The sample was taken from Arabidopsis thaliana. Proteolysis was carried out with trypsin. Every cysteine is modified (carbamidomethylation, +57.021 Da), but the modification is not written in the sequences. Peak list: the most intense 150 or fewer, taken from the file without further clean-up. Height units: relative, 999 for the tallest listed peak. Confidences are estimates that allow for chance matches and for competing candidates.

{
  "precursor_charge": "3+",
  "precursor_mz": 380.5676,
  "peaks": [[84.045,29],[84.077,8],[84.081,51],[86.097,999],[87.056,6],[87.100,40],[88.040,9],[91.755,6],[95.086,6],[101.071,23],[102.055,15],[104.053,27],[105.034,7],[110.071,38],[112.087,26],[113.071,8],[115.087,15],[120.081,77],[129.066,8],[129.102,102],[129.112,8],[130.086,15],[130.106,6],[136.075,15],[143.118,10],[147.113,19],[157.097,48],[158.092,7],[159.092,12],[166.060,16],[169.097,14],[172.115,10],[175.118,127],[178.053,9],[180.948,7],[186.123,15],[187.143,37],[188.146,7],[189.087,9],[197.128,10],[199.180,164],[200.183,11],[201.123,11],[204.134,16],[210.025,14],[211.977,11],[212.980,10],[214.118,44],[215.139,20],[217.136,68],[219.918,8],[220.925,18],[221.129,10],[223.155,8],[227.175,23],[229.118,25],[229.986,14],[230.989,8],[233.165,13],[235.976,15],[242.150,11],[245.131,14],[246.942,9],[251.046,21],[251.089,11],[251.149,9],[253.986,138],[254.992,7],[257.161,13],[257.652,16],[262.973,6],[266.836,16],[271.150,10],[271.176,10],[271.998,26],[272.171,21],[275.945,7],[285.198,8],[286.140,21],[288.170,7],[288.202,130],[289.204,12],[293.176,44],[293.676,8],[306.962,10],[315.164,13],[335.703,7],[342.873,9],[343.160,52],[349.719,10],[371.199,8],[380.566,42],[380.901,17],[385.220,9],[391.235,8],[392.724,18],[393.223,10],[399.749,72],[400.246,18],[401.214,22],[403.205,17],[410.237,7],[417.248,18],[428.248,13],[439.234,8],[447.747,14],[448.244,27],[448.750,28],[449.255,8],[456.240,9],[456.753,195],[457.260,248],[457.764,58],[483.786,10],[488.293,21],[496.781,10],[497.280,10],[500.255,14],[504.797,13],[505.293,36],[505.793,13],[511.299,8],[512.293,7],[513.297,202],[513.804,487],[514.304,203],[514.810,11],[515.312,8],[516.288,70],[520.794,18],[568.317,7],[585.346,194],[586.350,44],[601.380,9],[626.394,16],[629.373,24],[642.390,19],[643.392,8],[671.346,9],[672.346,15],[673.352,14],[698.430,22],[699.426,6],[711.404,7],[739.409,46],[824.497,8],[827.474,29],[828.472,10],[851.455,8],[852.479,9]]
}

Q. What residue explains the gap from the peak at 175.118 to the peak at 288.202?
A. Taking the difference yields 113.084, in agreement with leucine or isoleucine (L/I), residue mass 113.084.

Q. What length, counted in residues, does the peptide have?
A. 9 residues long.

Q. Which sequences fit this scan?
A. ILDRKPELR
How sure: confident, 99%
Competing matches: none in contention

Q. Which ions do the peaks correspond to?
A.
| m/z | ion |
|---|---|
| 86.097 | imm(L/I) |
| 513.804 | y8^2 |
| 457.260 | y7^2 |
| 514.304 | y8^2 isotope |
| 199.180 | a2 |
| 288.202 | y2 |
| 175.118 | y1 |
| 399.749 | y6^2 |
| 457.764 | y7^2 isotope |
| 84.081 | imm(K-NH3) |
| 380.566 | precursor^3 |
| 87.100 | imm(L/I) isotope |
| 505.293 | y8-NH3^2 |
| 84.045 | imm(E-H2O) |
| 448.750 | y7-NH3^2 |
| 112.087 | imm(R-NH3) |
| 229.118 | int LD |
| 227.175 | b2 |
| 642.390 | y5 |
| 417.248 | y3 |
| 380.901 | precursor^3 isotope |
| 257.652 | y4^2 |
| 626.394 | b5 |
| 266.836 | y6^3 |
| 102.055 | imm(E) |
| 504.797 | y8-H2O^2 |
| 505.793 | y8-NH3^2 isotope |
| 289.204 | y2 isotope |
| 201.123 | int LD-CO |
| 514.810 | y8^2 2nd isotope |
| 200.183 | a2 isotope |
| 497.280 | int DRKP |
| 271.176 | y2-NH3 |
| 385.220 | int LDR |
| 88.040 | imm(D) |
| 342.873 | y8^3 |
| 511.299 | int RKPE |
| 643.392 | y5 isotope |
| 129.112 | imm(R) |
| 391.235 | y6-NH3^2 |
| 515.312 | y8^2 3rd isotope |
| 449.255 | y7-NH3^2 isotope |
| 158.092 | y1-NH3 |